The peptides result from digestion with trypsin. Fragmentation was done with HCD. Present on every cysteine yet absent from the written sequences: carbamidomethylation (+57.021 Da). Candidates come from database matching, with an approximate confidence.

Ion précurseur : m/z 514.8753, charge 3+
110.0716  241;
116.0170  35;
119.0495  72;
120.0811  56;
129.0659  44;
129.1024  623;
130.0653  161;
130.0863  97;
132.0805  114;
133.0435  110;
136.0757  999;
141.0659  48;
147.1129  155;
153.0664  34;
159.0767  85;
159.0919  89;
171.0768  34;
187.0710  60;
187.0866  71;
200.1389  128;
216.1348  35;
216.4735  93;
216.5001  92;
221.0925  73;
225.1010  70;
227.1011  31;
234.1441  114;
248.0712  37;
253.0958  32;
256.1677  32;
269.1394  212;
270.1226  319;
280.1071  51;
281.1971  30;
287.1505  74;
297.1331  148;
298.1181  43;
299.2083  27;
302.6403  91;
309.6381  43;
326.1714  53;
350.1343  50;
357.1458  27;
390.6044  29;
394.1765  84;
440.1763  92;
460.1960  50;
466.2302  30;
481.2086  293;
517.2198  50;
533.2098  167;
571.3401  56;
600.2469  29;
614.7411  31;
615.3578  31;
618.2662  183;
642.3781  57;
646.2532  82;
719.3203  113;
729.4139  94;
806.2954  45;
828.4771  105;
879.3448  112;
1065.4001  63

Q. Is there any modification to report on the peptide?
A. Nope.

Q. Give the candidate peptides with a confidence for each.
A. QWYGECTHSCSK - 0.99

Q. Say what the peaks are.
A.
ion	m/z
imm(H)	110.0716
y1-H2O	129.1024
y1-NH3	130.0863
imm(C(cam))	133.0435
imm(Y)	136.0757
y1	147.1129
internal-GE-CO	159.0767
imm(W)	159.0919
internal-GE	187.0710
y2-H2O	216.1348
internal-YG	221.0925
y2	234.1441
internal-SC	248.0712
a2	287.1505
b2-H2O	297.1331
b2-NH3	298.1181
y5²⁺	309.6381
internal-YGE	350.1343
y3	394.1765
y7²⁺	440.1763
b3-H2O	460.1960
y4	481.2086
b4-H2O	517.2198
y9²⁺	533.2098
y10²⁺	614.7411
y5	618.2662
y6	719.3203
b6-H2O	806.2954
y7	879.3448
y9	1065.4001

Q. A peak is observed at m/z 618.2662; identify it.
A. For m/z 618.2662, the assignment is y5: the last 5 residues (HSCSK), charge 1+.

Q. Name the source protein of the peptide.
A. Expressed conserved protein (EmuJ_000124000, A0A087VZ83), residues 120 to 131.